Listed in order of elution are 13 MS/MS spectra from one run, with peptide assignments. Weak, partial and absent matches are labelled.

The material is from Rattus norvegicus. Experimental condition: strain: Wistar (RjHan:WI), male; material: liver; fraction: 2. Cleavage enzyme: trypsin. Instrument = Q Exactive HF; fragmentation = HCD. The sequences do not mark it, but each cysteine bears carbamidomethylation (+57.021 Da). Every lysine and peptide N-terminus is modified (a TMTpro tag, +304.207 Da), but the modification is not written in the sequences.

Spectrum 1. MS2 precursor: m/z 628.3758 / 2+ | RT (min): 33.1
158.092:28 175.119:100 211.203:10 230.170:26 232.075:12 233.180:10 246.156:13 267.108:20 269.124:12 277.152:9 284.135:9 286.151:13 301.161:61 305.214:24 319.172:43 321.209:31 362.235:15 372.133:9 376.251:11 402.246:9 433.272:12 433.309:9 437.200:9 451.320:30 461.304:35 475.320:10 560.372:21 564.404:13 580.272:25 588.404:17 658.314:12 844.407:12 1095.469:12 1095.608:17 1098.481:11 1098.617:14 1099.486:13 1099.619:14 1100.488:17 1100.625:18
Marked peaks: 175.12 -> y1+ +R, 402.25 -> y3+ +VQ, 376.25 -> b1+ +A, 475.32 -> b2+ +V, 588.40 -> b3+ +I, 158.09 -> y1-NH3+, 286.15 -> y2-NH3+, 305.21 -> tag ion
Best candidate: AVIHEVQR (90%)
Calculated monoisotopic mass: 1254.7369 Da; Precursor mass error: +0.1 ppm

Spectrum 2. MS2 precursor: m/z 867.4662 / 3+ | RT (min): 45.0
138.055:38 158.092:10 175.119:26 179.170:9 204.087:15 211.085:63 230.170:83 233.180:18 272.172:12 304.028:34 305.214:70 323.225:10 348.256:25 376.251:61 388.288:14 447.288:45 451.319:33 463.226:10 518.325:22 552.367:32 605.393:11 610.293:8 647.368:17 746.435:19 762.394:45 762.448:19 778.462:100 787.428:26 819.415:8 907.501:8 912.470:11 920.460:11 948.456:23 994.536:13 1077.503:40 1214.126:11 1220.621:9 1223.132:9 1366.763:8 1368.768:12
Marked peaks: 451.32 -> y1+ +K, 552.37 -> y2+ +T, 778.46 -> y4+ +PE, 907.50 -> y5+ +E, 994.54 -> y6+ +S, 762.45 -> y8++ +PK, 376.25 -> b1+ +A, 447.29 -> b2+ +A, 518.33 -> b3+ +A, 647.37 -> b4+ +E, 762.39 -> b5+ +D, 819.42 -> b6+ +G, 948.46 -> b7+ +E, 1077.50 -> b8+ +E, 348.26 -> a1+, 920.46 -> a7+, 746.44 -> internal EPKS, 305.21 -> tag ion
Best candidate: AAAEDGEEPKSEPETK (99%)
Calculated monoisotopic mass: 2599.3799 Da; Precursor mass error: -1.2 ppm; Protein match: DNA repair nuclease/redox regulator APEX1 (Apex1, P43138)

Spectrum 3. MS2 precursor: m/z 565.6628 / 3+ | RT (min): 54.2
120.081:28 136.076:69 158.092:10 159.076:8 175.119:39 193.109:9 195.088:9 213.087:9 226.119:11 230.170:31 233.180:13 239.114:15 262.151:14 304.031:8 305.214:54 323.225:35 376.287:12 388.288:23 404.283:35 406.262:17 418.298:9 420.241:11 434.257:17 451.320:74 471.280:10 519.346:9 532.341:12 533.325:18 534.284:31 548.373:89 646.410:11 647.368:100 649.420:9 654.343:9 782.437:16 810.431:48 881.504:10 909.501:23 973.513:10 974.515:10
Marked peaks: 451.32 -> y1+ +K, 548.37 -> y2+ +P, 649.42 -> y3+ +T, 404.28 -> b1+ +V, 532.34 -> b2+ +Q, 647.37 -> b3+ +D, 810.43 -> b4+ +Y, 909.50 -> b5+ +V, 376.29 -> a1+, 782.44 -> a4+, 881.50 -> a5+, 239.11 -> internal HT, 136.08 -> immonium Y, 305.21 -> tag ion
Best candidate: VQDYVHTPK (99%)
Calculated monoisotopic mass: 1693.9649 Da; Precursor mass error: +1.0 ppm; Protein match: ATP-binding cassette sub-family C member 6 (Abcc6, O88269)

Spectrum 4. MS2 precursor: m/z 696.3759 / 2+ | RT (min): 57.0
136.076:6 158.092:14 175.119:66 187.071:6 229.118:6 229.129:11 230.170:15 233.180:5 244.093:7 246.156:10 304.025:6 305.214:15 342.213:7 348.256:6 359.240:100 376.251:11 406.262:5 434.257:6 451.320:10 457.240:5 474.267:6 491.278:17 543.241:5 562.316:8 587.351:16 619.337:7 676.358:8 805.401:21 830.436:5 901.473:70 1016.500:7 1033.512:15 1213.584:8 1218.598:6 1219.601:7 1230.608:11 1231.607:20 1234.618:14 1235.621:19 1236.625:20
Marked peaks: 175.12 -> y1+ +R, 246.16 -> y2+ +A, 359.24 -> y3+ +L, 474.27 -> y4+ +D, 587.35 -> y5+ +L, 830.44 -> y8+ +GGE, 901.47 -> y9+ +A, 1016.50 -> y10+ +D, 376.25 -> b1+ +A, 491.28 -> b2+ +D, 562.32 -> b3+ +A, 619.34 -> b4+ +G, 676.36 -> b5+ +G, 805.40 -> b6+ +E, 1033.51 -> b8+ +LD, 158.09 -> y1-NH3+, 229.13 -> y2-NH3+, 342.21 -> y3-NH3+, 457.24 -> y4-NH3+, 348.26 -> a1+, 187.07 -> internal DA, 229.12 -> internal LD, 244.09 -> internal DAG, 305.21 -> tag ion
Best candidate: ADAGGELDLAR (99%)
Calculated monoisotopic mass: 1390.7377 Da; Precursor mass error: -0.3 ppm; Protein match: Acyl-coenzyme A thioesterase 2, mitochondrial (Acot2, O55171)

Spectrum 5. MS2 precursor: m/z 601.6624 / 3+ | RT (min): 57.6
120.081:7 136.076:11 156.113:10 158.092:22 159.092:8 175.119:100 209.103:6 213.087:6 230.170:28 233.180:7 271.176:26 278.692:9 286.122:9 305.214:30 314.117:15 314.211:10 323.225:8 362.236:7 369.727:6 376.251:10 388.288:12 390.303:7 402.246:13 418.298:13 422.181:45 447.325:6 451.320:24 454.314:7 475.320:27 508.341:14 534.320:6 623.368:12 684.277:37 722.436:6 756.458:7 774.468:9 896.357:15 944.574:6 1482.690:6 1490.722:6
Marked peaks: 175.12 -> y1+ +R, 422.18 -> y3+ +CS, 684.28 -> y5+ +FD, 896.36 -> y7+ +PD, 418.30 -> b1+ +L, 475.32 -> b2+ +G, 454.31 -> b3++ +K, 158.09 -> y1-NH3+, 390.30 -> a1+, 447.33 -> a2+, 213.09 -> internal PD, 120.08 -> immonium F, 305.21 -> tag ion
Best candidate: LGKPDFDCSR (99%)
Calculated monoisotopic mass: 1801.9642 Da; Precursor mass error: +0.6 ppm; Protein match: FAD-linked sulfhydryl oxidase ALR (Gfer, Q63042)

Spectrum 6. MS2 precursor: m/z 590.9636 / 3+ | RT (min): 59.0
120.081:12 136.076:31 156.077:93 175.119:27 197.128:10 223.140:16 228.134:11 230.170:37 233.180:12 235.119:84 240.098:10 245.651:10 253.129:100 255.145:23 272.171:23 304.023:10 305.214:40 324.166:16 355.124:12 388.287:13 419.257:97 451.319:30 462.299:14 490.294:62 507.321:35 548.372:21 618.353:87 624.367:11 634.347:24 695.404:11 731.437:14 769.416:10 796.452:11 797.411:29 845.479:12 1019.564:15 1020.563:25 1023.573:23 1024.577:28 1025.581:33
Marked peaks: 156.08 -> y1+ +H, 253.13 -> y2+ +P, 324.17 -> y3+ +A, 419.26 -> b1+ +N, 490.29 -> b2+ +A, 618.35 -> b3+ +Q, 731.44 -> b4+ +L, 845.48 -> b5+ +N, 235.12 -> y2-H2O+, 462.30 -> a2+, 228.13 -> internal LN, 305.21 -> tag ion
Best candidate: NAQLNMEQDVAPH (99%)
Calculated monoisotopic mass: 1769.8691 Da; Precursor mass error: -0.1 ppm; Protein match: Nicotinamide phosphoribosyltransferase (Nampt, Q80Z29)

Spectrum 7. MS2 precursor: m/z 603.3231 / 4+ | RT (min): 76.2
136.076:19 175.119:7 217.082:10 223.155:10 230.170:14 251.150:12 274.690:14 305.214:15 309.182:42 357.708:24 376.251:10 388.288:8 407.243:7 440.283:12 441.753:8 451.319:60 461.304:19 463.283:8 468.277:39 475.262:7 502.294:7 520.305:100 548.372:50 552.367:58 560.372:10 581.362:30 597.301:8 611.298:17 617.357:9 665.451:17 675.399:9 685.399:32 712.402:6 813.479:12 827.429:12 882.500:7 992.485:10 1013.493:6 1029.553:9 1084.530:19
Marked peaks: 451.32 -> y1+ +K, 548.37 -> y2+ +P, 274.69 -> y2++, 468.28 -> b1+ +Y, 581.36 -> b2+ +L, 712.40 -> b3+ +M, 827.43 -> b4+ +D, 1013.49 -> b6+ +EG, 1084.53 -> b7+ +A, 611.30 -> b8++ +H, 440.28 -> a1+, 136.08 -> immonium Y, 305.21 -> tag ion
Best candidate: YLMDEGAHLHIYDPK (99%)
Calculated monoisotopic mass: 2409.2648 Da; Precursor mass error: -0.6 ppm; Protein match: UDP-glucose 6-dehydrogenase (Ugdh, O70199)

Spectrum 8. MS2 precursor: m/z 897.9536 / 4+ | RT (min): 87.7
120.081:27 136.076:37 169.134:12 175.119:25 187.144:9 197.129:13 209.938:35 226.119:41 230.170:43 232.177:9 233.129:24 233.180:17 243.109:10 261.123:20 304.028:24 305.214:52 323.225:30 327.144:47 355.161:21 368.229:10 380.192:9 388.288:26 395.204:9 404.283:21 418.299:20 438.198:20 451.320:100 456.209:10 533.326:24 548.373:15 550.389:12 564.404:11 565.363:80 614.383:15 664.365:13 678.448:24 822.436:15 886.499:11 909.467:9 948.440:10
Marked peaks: 451.32 -> y1+ +K, 565.36 -> y2+ +N, 678.45 -> y3+ +I, 404.28 -> b1+ +V, 533.33 -> b2+ +E, 664.37 -> b3+ +M, 822.44 -> b5+ +GT, 909.47 -> b6+ +S, 355.16 -> internal PQE, 456.21 -> internal PQET, 305.21 -> tag ion
Best candidate: VEMGTSSQNDVDM[Oxidation]SWIPQETLNQINK (90%)
Calculated monoisotopic mass: 3587.7733 Da; Precursor mass error: +3.3 ppm; Protein match: Translocon-associated protein subunit alpha (Ssr1, Q4V7D1)

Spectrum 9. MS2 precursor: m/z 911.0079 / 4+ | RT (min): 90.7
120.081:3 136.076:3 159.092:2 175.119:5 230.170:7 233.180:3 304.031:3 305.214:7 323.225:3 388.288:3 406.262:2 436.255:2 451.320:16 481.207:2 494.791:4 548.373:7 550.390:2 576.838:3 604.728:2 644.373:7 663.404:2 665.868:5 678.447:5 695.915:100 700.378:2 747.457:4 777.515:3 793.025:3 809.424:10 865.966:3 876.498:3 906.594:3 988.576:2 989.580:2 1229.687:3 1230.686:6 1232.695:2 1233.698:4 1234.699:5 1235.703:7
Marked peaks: 451.32 -> y1+ +K, 550.39 -> y2+ +V, 678.45 -> y4+ +GA, 777.52 -> y5+ +V, 988.58 -> b6+, 494.79 -> b6++, 665.87 -> b10++, 809.42 -> b13++ +SAE, 865.97 -> b14++ +L, 700.38 -> b11-H2O++, 305.21 -> tag ion, 989.58 -> b6+ 13C
Best candidate: RLEVADGGLDSAELATQLGVEHQAVVGAVK (90%)
Calculated monoisotopic mass: 3640.0081 Da; Precursor mass error: -1.5 ppm

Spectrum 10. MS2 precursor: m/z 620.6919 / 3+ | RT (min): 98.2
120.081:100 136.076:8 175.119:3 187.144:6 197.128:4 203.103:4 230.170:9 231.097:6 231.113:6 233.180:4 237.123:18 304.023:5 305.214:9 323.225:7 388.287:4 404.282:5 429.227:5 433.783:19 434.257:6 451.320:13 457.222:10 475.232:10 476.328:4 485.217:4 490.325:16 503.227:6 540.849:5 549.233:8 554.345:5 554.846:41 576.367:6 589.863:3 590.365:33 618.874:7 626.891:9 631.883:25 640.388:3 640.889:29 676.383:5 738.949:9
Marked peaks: 237.12 -> y2+ +FA, 434.26 -> b1+ +E, 433.78 -> b2++ +K, 490.33 -> b3++ +L, 554.85 -> b4++ +E, 590.37 -> b5++ +A, 640.89 -> b6++ +T, 631.88 -> b6-H2O++, 738.95 -> b8-H2O++, 203.10 -> internal TE-CO, 231.10 -> internal TE, 120.08 -> immonium F, 305.21 -> tag ion
Best candidate: EKLEATITEFA (99%)
Calculated monoisotopic mass: 1859.0537 Da; Precursor mass error: +0.1 ppm

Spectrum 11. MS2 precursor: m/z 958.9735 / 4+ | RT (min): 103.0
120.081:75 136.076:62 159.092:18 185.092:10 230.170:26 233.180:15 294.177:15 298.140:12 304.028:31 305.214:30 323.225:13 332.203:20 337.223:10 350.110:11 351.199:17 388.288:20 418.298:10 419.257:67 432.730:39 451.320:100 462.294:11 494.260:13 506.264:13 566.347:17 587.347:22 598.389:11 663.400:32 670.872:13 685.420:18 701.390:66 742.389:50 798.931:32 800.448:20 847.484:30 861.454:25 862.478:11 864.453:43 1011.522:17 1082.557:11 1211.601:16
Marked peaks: 451.32 -> y1+ +K, 598.39 -> y2+ +F, 685.42 -> y3+ +S, 800.45 -> y4+ +D, 462.29 -> b3++ +KAD, 742.39 -> b8++, 798.93 -> b9++ +L, 120.08 -> immonium F, 159.09 -> immonium W, 305.21 -> tag ion
Best candidate: KADMANEDLLSDGTNENESGFWDSFK (90%)
Calculated monoisotopic mass: 3831.8719 Da; Precursor mass error: -1.8 ppm

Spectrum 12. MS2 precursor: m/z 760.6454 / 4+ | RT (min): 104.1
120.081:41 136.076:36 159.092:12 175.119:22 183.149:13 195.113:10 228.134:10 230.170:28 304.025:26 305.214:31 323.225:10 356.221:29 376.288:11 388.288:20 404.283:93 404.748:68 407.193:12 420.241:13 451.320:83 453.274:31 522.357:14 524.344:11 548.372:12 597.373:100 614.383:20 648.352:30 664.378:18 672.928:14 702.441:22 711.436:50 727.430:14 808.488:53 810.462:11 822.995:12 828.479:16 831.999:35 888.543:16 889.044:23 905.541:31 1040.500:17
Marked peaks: 175.12 -> y1+ +R, 664.38 -> y6+, 1040.50 -> y10+, 404.28 -> b1+ +V, 727.43 -> b4+ +PPE, 828.48 -> b5+ +T, 810.46 -> b5-H2O+, 376.29 -> a1+, 136.08 -> immonium Y, 305.21 -> tag ion
Best candidate: VPPETIDSVIVGNVM[Oxidation]QSSSDAAYLAR (60%)

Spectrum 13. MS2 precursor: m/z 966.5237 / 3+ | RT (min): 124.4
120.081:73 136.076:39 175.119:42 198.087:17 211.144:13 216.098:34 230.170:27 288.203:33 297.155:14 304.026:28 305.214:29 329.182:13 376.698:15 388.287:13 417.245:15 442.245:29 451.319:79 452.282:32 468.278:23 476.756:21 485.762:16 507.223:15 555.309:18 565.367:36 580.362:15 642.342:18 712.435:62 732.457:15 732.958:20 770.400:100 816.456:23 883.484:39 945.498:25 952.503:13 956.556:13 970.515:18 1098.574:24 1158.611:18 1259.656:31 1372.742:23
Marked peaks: 175.12 -> y1+ +R, 288.20 -> y2+ +I, 417.25 -> y3+ +E, 816.46 -> y7+, 945.50 -> y8+ +E, 1158.61 -> y10+ +NV, 1259.66 -> y11+ +T, 1372.74 -> y12+ +I, 468.28 -> b1+ +Y, 555.31 -> b2+ +S, 642.34 -> b3+ +S, 770.40 -> b4+ +Q, 883.48 -> b5+ +L, 970.52 -> b6+ +S, 1098.57 -> b7+ +Q, 952.50 -> b6-H2O+, 198.09 -> internal SQ-H2O, 216.10 -> internal SQ, 329.18 -> internal SQL, 136.08 -> immonium Y, 305.21 -> tag ion
Best candidate: YSSQLSQVQSLITNVESQLAEIR (99%)
Calculated monoisotopic mass: 2896.5467 Da; Precursor mass error: +0.9 ppm